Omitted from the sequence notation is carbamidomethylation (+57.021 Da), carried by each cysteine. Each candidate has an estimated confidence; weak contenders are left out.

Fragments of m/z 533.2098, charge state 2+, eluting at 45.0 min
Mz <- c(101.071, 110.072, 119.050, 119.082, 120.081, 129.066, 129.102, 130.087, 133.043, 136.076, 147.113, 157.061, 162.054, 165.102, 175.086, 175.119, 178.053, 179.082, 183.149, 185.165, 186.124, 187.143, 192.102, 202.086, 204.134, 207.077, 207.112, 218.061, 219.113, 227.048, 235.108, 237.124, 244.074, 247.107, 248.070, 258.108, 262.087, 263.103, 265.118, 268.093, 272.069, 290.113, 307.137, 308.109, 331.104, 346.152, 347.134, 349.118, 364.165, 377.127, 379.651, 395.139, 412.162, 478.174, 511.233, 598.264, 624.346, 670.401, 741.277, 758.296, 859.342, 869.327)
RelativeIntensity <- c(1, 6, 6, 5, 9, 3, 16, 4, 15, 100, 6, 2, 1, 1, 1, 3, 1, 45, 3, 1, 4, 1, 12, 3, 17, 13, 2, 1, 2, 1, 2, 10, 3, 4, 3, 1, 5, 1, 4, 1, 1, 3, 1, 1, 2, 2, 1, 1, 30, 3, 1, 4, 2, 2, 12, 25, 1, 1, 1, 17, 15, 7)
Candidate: (+43.01)-YTCSFCGK
Probability correct: 99%
Could also be: n/a
Modified residues: carbamylation on the N-terminus | Molecular formula: C44H64N12O15S2 | Theoretical neutral mass: 1064.4056 Da | Precursor neutral mass: 1064.405 Da | Order taken from the database: none
Peaks accounted for:
- 147.113: y1+
- 204.134: y2+
- 364.165: y3+
- 511.233: y4+
- 598.264: y5+
- 758.296: y6+
- 379.651: y6++
- 859.342: y7+
- 207.077: b1+
- 129.102: y1-H2O+
- 130.087: y1-NH3+
- 186.124: y2-H2O+
- 346.152: y3-H2O+
- 290.113: b2-H2O+
- 179.082: a1+
- 207.112: SF-CO internal
- 218.061: CG internal
- 235.108: SF internal
- 244.074: TC-H2O internal
- 248.070: CS internal
- 262.087: TC internal
- 308.109: FC internal
- 331.104: TCS-H2O internal
- 349.118: TCS internal
- 377.127: CSF-H2O internal
- 395.139: CSF internal
- 120.081: F immonium
- 133.043: C(cam) immonium
- 136.076: Y immonium

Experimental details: The specimen is from Homo sapiens. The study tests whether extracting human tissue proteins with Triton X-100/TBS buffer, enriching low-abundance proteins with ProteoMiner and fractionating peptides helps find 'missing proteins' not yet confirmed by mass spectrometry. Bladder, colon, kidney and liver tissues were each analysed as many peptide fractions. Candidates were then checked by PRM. Experimental condition: material: colon tissue; method: LC-MS/MS, Q Exactive HF. For digestion, trypsin was used. Fragmented using HCD.